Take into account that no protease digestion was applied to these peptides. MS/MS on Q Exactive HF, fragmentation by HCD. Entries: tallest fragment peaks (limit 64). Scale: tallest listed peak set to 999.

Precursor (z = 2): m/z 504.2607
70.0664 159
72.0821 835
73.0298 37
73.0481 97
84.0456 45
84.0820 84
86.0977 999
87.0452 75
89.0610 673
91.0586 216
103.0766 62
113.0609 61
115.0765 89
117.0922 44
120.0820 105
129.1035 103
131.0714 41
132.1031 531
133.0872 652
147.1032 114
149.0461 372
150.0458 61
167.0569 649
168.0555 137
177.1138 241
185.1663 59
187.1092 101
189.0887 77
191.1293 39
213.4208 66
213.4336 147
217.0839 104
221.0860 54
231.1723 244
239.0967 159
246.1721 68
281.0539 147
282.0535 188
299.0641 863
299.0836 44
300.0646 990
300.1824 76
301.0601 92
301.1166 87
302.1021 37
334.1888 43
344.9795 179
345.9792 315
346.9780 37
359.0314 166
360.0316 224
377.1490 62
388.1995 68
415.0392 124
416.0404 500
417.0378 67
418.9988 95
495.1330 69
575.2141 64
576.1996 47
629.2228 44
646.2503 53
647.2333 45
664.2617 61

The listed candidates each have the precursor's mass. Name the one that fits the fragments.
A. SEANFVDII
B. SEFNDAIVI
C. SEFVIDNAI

It is B, SEFNDAIVI.

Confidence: 0.99
Annotation:
m/z 132.10: y1 +I
m/z 231.17: y2 +V
m/z 217.08: b2 +SE
m/z 664.26: b6
m/z 575.21: b5-H2O
m/z 576.20: b5-NH3
m/z 646.25: b6-H2O
m/z 647.23: b6-NH3
m/z 189.09: a2
m/z 301.12: NDA internal
m/z 377.15: FND internal
m/z 72.08: immonium V
m/z 84.05: immonium E-H2O
m/z 86.10: immonium L/I
m/z 120.08: immonium F